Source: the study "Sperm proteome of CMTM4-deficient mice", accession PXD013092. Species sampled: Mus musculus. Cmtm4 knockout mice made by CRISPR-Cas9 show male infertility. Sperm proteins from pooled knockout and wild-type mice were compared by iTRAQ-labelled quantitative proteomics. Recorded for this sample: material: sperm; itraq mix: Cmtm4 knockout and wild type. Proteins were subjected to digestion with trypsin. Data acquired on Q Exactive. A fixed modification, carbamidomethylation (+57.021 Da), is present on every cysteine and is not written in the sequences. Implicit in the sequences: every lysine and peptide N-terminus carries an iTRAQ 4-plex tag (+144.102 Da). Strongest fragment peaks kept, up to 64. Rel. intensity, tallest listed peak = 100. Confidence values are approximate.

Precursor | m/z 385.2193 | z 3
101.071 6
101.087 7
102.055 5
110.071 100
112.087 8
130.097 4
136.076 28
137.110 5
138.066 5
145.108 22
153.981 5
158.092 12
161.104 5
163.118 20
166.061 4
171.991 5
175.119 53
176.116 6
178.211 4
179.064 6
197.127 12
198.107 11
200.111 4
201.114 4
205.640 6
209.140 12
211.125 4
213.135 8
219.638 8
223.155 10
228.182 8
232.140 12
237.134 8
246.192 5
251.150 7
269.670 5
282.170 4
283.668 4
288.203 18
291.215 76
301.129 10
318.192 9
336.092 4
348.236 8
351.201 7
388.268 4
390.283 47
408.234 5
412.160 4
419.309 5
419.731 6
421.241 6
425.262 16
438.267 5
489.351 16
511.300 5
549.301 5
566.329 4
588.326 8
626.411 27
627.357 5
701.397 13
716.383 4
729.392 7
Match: RHQYHIR
How sure: almost certain
Mods: only the fixed ones
Formula: C48[13C]3H80N19[15N]O11
Theoretical neutral mass: 1152.6386 Da
Share of listed intensity explained: 45%
Bond coverage: 5 of 6
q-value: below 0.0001
Taxon: Mus musculus
Measured neutral mass: 1152.636 Da
Matched peaks: 101.071 immonium Q; 110.071 immonium H; 112.087 immonium R-NH3; 136.076 immonium Y; 145.108 whole tag; 158.092 y(1)-NH3; 175.119 y(1); 211.125 b(2)-NH3(2+); 213.135 y(3)(2+); 219.638 b(2)(2+); 283.668 b(3)(2+); 288.203 y(2); 408.234 y(3)-NH3; 421.241 b(2)-NH3; 425.262 y(3); 438.267 b(2); 549.301 b(3)-NH3; 566.329 b(3); 588.326 y(4); 701.397 a(4); 716.383 y(5); 729.392 b(4)